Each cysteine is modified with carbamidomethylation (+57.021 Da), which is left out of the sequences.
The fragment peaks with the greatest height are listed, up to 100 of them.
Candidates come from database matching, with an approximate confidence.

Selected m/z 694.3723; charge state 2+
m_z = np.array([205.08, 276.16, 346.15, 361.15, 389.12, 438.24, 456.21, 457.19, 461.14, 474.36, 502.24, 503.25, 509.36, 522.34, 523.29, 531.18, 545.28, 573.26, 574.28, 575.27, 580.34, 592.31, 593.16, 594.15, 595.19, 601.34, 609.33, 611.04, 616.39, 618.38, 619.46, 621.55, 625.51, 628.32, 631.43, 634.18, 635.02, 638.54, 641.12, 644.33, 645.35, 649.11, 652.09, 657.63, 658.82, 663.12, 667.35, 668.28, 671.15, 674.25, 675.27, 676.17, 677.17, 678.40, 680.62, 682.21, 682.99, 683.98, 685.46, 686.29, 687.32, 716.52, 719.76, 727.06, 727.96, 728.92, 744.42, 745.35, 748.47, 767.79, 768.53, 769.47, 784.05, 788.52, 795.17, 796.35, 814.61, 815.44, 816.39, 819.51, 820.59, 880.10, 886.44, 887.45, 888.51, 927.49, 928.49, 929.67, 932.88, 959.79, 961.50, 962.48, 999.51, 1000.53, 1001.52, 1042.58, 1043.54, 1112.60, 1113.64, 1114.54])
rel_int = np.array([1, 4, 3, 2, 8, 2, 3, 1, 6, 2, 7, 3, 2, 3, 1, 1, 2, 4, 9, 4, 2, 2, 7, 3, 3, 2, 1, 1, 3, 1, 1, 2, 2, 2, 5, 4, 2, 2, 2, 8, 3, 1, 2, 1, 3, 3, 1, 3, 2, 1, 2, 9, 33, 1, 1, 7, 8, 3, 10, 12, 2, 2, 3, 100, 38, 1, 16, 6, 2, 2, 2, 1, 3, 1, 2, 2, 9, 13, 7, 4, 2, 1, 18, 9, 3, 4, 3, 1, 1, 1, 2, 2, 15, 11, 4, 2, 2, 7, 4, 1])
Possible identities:
1) M[Oxidation]GAIIAAGILDGGGR (confidence 0.99)
Molecular formula: C58H102N18O19S; Calculated monoisotopic mass: 1386.7289 Da; Error: +0.8 ppm; Share of listed intensity explained: 38%; Residues the ladder does not order: M1-A3, G8-I9, G12-R15
Fragment ions:
y4 346.15
y5 461.14
y6 574.28
y8 744.42
y9 815.44
y10 886.44
y11 999.51
y12 1112.60
b3 276.16
b4 389.12
b5 502.24
b6 573.26
b7 644.33
b9 814.61
b10 927.49
b11 1042.58
a4 361.15
parent-H2O 2+ 685.46
parent-NH3 2+ 686.29
b5 isotope 503.25
y6 isotope 575.27
b7 isotope 645.35
y8 isotope 745.35
y9 isotope 816.39
y10 isotope 887.45
y11 isotope 1000.53
y12 isotope 1113.64

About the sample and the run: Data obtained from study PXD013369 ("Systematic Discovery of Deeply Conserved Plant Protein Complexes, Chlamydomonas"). Origin (species): Chlamydomonas reinhardtii. Sample conditions: run type: fraction series; strain: UTEX 2337 (cell wall-less); material: whole cells; extract: nuclear extract (CelLytic PN kit); method: size exclusion fractionation (BioSep-SEC-s4000), Orbitrap Fusion; fraction: 14. The proteins underwent trypsin digestion. Fragment tolerance: 0.5 m/z.